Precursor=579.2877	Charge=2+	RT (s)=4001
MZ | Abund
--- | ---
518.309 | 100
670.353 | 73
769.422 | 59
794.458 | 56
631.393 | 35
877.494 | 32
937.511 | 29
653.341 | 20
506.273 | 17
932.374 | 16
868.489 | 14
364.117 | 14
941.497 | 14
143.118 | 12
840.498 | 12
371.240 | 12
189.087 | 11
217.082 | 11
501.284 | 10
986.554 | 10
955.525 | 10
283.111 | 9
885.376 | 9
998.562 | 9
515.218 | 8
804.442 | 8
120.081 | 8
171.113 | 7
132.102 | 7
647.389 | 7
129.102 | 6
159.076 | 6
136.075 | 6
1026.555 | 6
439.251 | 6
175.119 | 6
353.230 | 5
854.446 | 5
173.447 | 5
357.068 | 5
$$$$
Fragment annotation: 518.309 (y(4)) | 631.393 (y(5)) | 794.458 (y(6)) | 941.497 (y(7)) | 217.082 (b(2)) | 364.117 (b(3)) | 501.284 (y(4)-NH3) | 877.494 (y(7)-CH4SO) | 189.087 (a(2)) | 353.230 (internal PVR) | 120.081 (imm. F) | 136.075 (imm. Y)
Possible sequences:
  SEM(ox)YLPVRF 0.99
Modifications: oxidation on M3; Calculated monoisotopic mass: 1156.5587 Da; Intensity explained: 44%; Backbone bonds with an ion: 4 of 8; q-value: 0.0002; Protein's organism: Homo sapiens; Neutral mass: 1156.561 Da; Residues whose order the peaks leave open: S1-E2, P6-F9
Another precursor seems to contribute: RVIEGDVVSAL, 2+, precursor 579.33. Ions: 132.102 (y(1)) | 670.353 (b(6)) | 769.422 (b(7)) | 868.489 (b(8)) | 955.525 (b(9)) | 1026.555 (b(10))

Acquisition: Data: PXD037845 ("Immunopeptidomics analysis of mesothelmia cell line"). Derived from Homo sapiens. There was no protease digestion in this experiment. Instrument | Orbitrap Fusion.